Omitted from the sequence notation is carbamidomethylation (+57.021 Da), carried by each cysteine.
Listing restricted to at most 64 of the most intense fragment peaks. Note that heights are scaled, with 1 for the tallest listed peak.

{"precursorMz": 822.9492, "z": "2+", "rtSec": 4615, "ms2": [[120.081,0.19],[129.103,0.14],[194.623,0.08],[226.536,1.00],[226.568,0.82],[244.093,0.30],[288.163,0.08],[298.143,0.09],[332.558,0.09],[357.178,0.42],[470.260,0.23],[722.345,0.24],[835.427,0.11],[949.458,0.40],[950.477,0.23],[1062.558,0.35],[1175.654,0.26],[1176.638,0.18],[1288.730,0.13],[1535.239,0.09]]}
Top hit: NELLLINIGSTSTGGR
Chance of being right: 0.90
PTMs: none
Theoretical neutral mass: 1643.8842 Da
Error: -0.2 ppm
Precursor neutral mass: 1643.884 Da
Residues the ladder does not order: N1-E2, I6-N7, G9-R16
Peak annotations: [(357.18, "b3"), (1062.56, "y11"), (244.09, "b2"), (1175.65, "y12"), (722.35, "y8"), (470.26, "b4"), (1288.73, "y13"), (835.43, "y9")]

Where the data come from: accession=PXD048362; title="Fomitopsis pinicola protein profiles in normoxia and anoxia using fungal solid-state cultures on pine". The sample analysed here came from Fomitopsis pinicola. The enzyme used for digestion was trypsin. The instrument was Orbitrap Exploris 480.